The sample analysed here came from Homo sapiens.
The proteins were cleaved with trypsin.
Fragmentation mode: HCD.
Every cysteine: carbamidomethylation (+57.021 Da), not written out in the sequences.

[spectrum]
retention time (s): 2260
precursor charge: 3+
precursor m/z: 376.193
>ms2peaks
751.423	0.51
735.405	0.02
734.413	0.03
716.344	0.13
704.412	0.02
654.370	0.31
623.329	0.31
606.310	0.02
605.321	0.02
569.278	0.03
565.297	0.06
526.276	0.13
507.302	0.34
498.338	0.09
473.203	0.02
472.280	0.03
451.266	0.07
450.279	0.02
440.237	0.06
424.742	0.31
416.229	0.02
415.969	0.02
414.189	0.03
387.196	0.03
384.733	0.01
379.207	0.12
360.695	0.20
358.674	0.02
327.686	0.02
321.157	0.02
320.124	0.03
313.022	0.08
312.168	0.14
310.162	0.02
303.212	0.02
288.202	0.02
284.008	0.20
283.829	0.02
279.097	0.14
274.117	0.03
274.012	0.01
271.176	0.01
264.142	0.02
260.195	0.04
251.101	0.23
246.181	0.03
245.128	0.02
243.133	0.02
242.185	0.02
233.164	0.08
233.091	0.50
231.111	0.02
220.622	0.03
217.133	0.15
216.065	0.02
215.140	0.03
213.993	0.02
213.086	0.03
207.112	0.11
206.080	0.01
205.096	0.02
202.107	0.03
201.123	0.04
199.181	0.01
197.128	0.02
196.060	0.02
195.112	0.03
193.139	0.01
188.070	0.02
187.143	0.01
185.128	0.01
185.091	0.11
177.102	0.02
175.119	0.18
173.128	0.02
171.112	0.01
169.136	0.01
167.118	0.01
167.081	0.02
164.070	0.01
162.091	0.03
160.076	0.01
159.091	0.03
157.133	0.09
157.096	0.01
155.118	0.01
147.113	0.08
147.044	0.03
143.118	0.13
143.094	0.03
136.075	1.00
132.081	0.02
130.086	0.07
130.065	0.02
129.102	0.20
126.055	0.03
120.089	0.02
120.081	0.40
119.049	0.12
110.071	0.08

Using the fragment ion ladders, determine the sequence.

Neutral mass 1125.557 Da (precursor m/z 376.193, 3+).

Starting from water plus a proton (19.018), the y series reads from the C-terminus:
y1 147.113: +128.095 = K
y2 303.212: +156.099 = R
y3 450.279: +147.067 = F
y4 507.302: +57.023 = G
y5 654.370: +147.068 = F
y6 751.423: +97.053 = P
Intact peptide (MH+) less the final y ion: 375.14 = a stretch that the mass alone does not identify

b ions read from the N-terminal end; the starting point is a proton (1.007):
b2 279.097: +278.090 = perhaps D + Y, or F + M, or M + M(+15.99) (order unknown)
b4 473.203: +194.106 = perhaps P + P

Joining the ladders at b 279.097 and y 751.423: 97.05 = P

Partial sequence: [278.090]PPFGFRK.

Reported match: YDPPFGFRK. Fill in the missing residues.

The gap of 278.090 is YD, calculated 278.090.
Calculated mass 1125.561 Da; observed 1125.557 Da.

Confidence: confident, 99%
Identified fragments: 136.075 -> Imm-Y, 751.423 -> y6, 120.081 -> Imm-F, 507.302 -> y4, 424.742 -> y7++, 654.370 -> y5, 251.101 -> a2, 129.102 -> y1-H2O, 217.133 -> y3-NH3++, 279.097 -> b2, 185.091 -> internal DP-CO, 147.113 -> y1, 130.086 -> y1-NH3, 213.086 -> internal DP, 195.112 -> internal PP, 605.321 -> internal PFGFR, 473.203 -> b4, 416.229 -> y7-NH3++, 450.279 -> y3, 245.128 -> internal PF, 327.686 -> y5++, 205.096 -> internal FG, 177.102 -> internal FG-CO, 303.212 -> y2, 167.118 -> internal PP-CO